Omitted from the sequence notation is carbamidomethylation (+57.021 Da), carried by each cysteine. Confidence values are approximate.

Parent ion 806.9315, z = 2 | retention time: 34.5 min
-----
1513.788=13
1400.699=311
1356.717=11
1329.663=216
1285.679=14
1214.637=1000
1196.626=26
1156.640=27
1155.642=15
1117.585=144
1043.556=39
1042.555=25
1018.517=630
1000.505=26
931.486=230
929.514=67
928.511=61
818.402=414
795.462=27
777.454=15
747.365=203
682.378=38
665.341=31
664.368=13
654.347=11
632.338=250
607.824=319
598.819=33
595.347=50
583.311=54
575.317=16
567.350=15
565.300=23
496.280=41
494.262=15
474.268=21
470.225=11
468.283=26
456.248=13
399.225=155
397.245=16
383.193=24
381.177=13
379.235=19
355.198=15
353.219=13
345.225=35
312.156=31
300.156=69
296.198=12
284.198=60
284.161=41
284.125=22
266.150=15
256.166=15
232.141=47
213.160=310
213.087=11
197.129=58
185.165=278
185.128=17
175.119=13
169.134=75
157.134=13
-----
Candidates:
1. VLADPVSLADGTEIGR (prob. 99%)
Formula: C69H117N19O25
Protein match: DNA-directed RNA polymerase subunit beta' (rpoC, A0A0D8FX28)
Protein's organism: Ferrimicrobium acidiphilum
Observed mass: 1611.848 Da
Residues the ladder does not order: none
What each peak is:
-----
1513.788=13 <y15+>
1400.699=311 <y14+>
1356.717=11 <?>
1329.663=216 <y13+>
1285.679=14 <?>
1214.637=1000 <y12+>
1196.626=26 <y12-H2O+>
1156.640=27 <?>
1155.642=15 <?>
1117.585=144 <y11+>
1043.556=39 <?>
1042.555=25 <?>
1018.517=630 <y10+>
1000.505=26 <y10-H2O+>
931.486=230 <y9+>
929.514=67 <?>
928.511=61 <?>
818.402=414 <y8+>
795.462=27 <b8+>
777.454=15 <b8-H2O+>
747.365=203 <y7+>
682.378=38 <b7+>
665.341=31 <y13++>
664.368=13 <b7-H2O+>
654.347=11 <?>
632.338=250 <y6+>
607.824=319 <y12++>
598.819=33 <y12-H2O++>
595.347=50 <b6+>
583.311=54 <int(PVSLAD)>
575.317=16 <y5+>
567.350=15 <a6+>
565.300=23 <?>
496.280=41 <b5+>
494.262=15 <?>
474.268=21 <y4+>
470.225=11 <?>
468.283=26 <a5+>
456.248=13 <?>
399.225=155 <b4+>
397.245=16 <int(PVSL)>
383.193=24 <int(ADPV)>
381.177=13 <?>
379.235=19 <?>
355.198=15 <?>
353.219=13 <?>
345.225=35 <y3+>
312.156=31 <int(DPV)>
300.156=69 <int(LAD)>
296.198=12 <?>
284.198=60 <b3+>
284.161=41 <int(PVS)>
284.125=22 <int(ADP)>
266.150=15 <int(PVS-H2O)>
256.166=15 <?>
232.141=47 <y2+>
213.160=310 <b2+>
213.087=11 <int(DP)>
197.129=58 <int(PV)>
185.165=278 <a2+>
185.128=17 <int(LA)>
175.119=13 <y1+>
169.134=75 <int(PV-CO)>
157.134=13 <int(LA-CO)>
-----

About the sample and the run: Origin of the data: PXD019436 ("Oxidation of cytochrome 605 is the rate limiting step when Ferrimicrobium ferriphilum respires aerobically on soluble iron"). Species: Ferrimicrobium acidiphilum DSM 19497. Sample details: strain: DSM 19497; material: cells. Cleavage enzyme: trypsin. Acquisition details: instrument Orbitrap Fusion, fragmentation HCD.